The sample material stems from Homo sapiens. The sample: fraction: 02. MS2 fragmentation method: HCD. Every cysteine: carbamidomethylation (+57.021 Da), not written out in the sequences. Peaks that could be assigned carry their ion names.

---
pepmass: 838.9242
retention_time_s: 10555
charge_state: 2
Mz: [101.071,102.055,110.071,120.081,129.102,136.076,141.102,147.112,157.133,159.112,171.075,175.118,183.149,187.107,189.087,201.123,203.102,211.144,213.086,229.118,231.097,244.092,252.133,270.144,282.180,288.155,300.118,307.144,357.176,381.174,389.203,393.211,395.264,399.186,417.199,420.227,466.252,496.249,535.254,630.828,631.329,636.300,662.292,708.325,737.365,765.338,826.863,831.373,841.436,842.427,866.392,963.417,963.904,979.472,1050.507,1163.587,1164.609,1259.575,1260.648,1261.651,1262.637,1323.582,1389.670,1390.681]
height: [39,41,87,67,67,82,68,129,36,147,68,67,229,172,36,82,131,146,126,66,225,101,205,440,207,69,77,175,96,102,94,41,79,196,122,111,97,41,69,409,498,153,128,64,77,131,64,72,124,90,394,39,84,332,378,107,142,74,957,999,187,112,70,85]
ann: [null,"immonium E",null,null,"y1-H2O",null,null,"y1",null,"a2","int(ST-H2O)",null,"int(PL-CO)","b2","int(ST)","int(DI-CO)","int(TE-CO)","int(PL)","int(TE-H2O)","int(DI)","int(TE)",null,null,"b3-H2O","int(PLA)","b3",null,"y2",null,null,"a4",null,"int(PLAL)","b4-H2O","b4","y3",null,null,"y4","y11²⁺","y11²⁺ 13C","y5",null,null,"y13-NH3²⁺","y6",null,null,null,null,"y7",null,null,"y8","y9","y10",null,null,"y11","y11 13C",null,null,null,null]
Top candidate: VSTEPLALTETDICK
Estimated probability: 99%
Runners-up: none
Modified residues: only the fixed ones | Monoisotopic mass: 1675.8339 Da | Cleavages seen: 13 of 14 | Taxon: Homo sapiens